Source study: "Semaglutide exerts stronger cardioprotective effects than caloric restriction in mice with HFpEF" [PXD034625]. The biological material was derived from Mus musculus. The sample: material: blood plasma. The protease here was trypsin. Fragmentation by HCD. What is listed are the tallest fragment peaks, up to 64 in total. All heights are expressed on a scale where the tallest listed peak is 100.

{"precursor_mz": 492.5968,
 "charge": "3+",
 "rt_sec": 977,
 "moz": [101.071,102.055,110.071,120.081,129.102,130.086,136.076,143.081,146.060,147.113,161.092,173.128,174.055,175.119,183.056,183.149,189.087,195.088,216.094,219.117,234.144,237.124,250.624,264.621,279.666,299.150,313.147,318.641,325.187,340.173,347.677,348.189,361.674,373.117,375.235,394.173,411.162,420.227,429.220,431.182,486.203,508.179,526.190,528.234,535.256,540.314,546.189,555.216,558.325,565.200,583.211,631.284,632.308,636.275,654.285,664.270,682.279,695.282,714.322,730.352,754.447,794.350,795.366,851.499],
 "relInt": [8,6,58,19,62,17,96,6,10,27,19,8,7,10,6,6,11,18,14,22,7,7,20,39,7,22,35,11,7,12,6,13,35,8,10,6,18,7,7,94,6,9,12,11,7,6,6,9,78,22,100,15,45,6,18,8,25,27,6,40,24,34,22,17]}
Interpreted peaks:
m/z 147.113: y1 +K
m/z 234.144: y2 +S
m/z 348.189: y3 +N
m/z 558.325: y5 +PL
m/z 279.666: y5++
m/z 754.447: y7 +PV
m/z 851.499: y8 +P
m/z 431.182: b3 +NRC(+57.02)
m/z 216.094: b3++
m/z 528.234: b4 +P
m/z 264.621: b4++
m/z 313.147: b5++ +P
m/z 361.674: b6++ +P
m/z 129.102: y1-H2O
m/z 130.086: y1-NH3
m/z 540.314: y5-H2O
m/z 325.187: PLN internal
Peptide: NRC(+57.02)PPPPVPLNSK [99%]
Modifications: carbamidomethylation on C3
Elemental formula: C64H106N20O18S
Calculated mass: 1474.7715 Da
Matched intensity: 36%
Backbone bonds with an ion: 8 of 12
Protein match: Coagulation factor XIII B chain (F13b, Q07968)
Species: Mus musculus
Precursor neutral mass: 1474.769 Da